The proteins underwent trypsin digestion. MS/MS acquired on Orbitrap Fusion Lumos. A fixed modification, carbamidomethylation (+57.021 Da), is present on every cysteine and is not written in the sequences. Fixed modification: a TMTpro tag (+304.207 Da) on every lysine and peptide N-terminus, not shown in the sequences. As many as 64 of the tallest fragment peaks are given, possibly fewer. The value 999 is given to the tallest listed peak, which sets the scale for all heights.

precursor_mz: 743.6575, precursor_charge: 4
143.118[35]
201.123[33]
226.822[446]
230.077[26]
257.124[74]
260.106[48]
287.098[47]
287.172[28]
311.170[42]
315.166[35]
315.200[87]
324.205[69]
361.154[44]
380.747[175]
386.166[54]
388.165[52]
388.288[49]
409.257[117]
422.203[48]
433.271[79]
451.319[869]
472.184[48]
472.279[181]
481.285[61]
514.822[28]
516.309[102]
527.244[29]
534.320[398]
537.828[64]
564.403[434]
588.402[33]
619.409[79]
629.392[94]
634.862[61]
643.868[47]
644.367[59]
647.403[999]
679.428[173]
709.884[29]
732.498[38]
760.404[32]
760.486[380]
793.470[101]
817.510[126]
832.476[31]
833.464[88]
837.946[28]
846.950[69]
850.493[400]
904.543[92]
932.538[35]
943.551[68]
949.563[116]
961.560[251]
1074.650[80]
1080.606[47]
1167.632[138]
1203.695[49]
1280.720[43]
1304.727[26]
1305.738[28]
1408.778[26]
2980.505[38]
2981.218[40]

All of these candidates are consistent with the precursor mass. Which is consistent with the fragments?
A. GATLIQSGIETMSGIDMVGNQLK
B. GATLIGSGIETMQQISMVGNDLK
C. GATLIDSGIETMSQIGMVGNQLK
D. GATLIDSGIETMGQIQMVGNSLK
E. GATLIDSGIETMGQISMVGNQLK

It's B: GATLIGSGIETMQQISMVGNDLK.

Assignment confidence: 99%
Peaks accounted for: 201.123 = int. IS, 230.077 = int. ND, 257.124 = int. QQ, 260.106 = int. MQ, 287.098 = int. GND, 315.166 = int. IGSG, 361.154 = int. TMQ, 386.166 = int. VGND, 388.165 = int. MQQ, 433.271 = b2, 451.319 = y1, 516.309 = b3-H2O, 534.320 = b3, 564.403 = y2, 619.409 = a4, 629.392 = b4-H2O, 647.403 = b4, 679.428 = y3, 732.498 = a5, 760.404 = y11-NH3^2, 760.486 = b5, 793.470 = y4, 817.510 = b6, 832.476 = y5-H2O, 833.464 = y5-NH3, 850.493 = y5, 904.543 = b7, 932.538 = y6-NH3, 943.551 = b8-H2O, 949.563 = y6, 961.560 = b8, 1074.650 = b9, 1080.606 = y7, 1167.632 = y8, 1203.695 = b10, 1280.720 = y9, 1304.727 = b11, 1305.738 = b11 isotope, 1408.778 = y10